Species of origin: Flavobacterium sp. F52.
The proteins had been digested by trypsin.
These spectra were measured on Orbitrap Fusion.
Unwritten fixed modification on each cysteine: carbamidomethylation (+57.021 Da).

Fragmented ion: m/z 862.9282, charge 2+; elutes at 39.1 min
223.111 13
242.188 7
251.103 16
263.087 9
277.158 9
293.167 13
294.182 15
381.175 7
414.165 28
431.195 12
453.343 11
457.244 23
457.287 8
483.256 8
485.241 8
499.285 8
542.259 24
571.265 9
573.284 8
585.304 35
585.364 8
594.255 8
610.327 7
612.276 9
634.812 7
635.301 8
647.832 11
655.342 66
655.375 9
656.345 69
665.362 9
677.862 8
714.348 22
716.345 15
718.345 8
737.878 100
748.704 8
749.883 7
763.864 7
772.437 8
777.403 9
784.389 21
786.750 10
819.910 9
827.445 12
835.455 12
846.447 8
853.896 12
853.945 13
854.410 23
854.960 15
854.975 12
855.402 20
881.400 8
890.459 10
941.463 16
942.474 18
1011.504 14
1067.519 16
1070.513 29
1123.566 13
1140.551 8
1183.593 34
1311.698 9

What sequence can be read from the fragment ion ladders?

Converting the precursor at m/z 862.9282 (2+) to neutral mass gives 1723.842 Da.

Stepping through the y ions from the C-terminus, beginning from water plus a proton (19.018):
y2 294.182: +275.164 = maybe F + K; order not shown
y3 457.244: +163.062 = Y
y4 585.304: +128.060 = Q
y5 714.348: +129.044 = E
y6 827.445: +113.097 = L/I
y8 1070.513: +243.068 = maybe D + Q, or E + N; order not shown
y9 1183.593: +113.080 = L/I
y10 1311.698: +128.105 = K
The gap from the last y ion to the whole peptide (MH+) is 413.15, which corresponds to a gap, left open

b series from the N-terminal end, starting value H+ (1.007):
b2 251.103: +250.096 = maybe S + Y; order not shown
b3 414.165: +163.062 = Y
b4 542.259: +128.094 = K
b5 655.342: +113.083 = L/I
b6 784.389: +129.047 = E
b8 1011.504: +227.115 = maybe L/I + N, or Q + V; order not shown
b9 1140.551: +129.047 = E

Joining the ladders at b 784.389 and y 827.445: 114.02 = N

Together the steps give {250.096}YKLENLEQY{275.164}, with each open stretch written as its mass. L stands for leucine or isoleucine, which have the same mass.

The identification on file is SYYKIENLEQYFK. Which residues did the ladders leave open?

SY accounts for the 250.096 gap (calc. 250.095).
FK accounts for the 275.164 gap (calc. 275.163).
Total: 1723.846 Da calculated, 1723.842 Da from the precursor.

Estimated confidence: almost certain
Ions assigned:
| m/z | ion |
|---|---|
| 737.878 | y11++ |
| 656.345 | y10++ |
| 655.342 | b5 |
| 585.304 | y4 |
| 1183.593 | y9 |
| 1070.513 | y8 |
| 414.165 | b3 |
| 542.259 | b4 |
| 457.244 | y3 |
| 854.410 | precursor-NH3++ |
| 714.348 | y5 |
| 784.389 | b6 |
| 942.474 | y7 isotope |
| 251.103 | b2 |
| 941.463 | y7 |
| 716.345 | b11++ |
| 294.182 | y2 |
| 1011.504 | b8 |
| 223.111 | a2 |
| 827.445 | y6 |
| 647.832 | y10-NH3++ |
| 277.158 | y2-NH3 |
| 1311.698 | y10 |
| 1140.551 | b9 |
| 881.400 | b7-NH3 |
| 634.812 | b10++ |
| 242.188 | KI internal |